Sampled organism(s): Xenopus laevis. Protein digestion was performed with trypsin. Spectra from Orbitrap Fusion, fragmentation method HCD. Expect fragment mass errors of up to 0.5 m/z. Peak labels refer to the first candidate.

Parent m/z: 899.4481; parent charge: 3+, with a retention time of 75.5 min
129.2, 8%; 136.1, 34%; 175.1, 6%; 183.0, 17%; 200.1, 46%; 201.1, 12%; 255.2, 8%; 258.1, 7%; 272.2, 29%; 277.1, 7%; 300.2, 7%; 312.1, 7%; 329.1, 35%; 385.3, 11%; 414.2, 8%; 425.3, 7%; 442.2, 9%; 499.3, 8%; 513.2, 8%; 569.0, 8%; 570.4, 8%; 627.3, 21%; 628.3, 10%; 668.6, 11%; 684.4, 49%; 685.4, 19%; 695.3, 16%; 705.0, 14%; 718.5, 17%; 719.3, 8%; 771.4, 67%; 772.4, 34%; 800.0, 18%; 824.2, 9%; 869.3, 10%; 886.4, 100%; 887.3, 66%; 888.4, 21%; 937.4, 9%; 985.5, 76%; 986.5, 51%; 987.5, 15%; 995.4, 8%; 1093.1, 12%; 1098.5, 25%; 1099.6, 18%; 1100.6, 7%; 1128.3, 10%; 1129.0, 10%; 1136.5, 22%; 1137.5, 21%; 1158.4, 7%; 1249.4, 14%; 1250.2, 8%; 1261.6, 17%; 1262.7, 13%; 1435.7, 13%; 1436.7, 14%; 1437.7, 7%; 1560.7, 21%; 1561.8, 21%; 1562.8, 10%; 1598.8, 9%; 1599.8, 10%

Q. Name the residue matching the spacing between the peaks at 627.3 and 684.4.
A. Spacing 57.1 -> glycine (G), residue mass 57.0.

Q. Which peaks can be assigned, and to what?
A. 175.1 y1+ +R, 272.2 y2+ +P, 385.3 y3+ +L, 499.3 y4+ +N, 570.4 y5+ +A, 627.3 y6+ +G, 684.4 y7+ +G, 771.4 y8+ +S, 985.5 y10+ +VD, 1098.5 y11+ +L, 1261.6 y12+ +Y, 1560.7 y15+ +PCV, 1128.3 y21++, 1249.4 y23++ +EI, 200.1 b2+ +AQ, 329.1 b3+ +E, 442.2 b4+ +I, 513.2 b5+ +A, 1136.5 b10+, 569.0 b10++, 1435.7 b13+ +PCV, 718.5 b13++, 1598.8 b14+ +Y, 800.0 b14++, 255.2 y2-NH3+, 183.0 b2-NH3+, 312.1 b3-NH3+, 425.3 b4-NH3+, 414.2 a4+, 995.4 a9+, 869.3 b8-NH3+ or y9-NH3+, 886.4 y9+ or b8+, 136.1 imm. Y, 628.3 y6+ isotope, 685.4 y7+ isotope, 986.5 y10+ isotope, 1262.7 y12+ isotope, 1436.7 b13+ isotope, 1561.8 y15+ isotope, 1599.8 b14+ isotope

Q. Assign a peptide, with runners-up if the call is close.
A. AQEIAMQNHLPCVYLVDSGGANLPR
Posterior probability: 99%
Lower-ranked matches: none close

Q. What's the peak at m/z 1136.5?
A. m/z 1136.5, ion b10+, the first 10 residues (AQEIAMQNHL), charge 1+.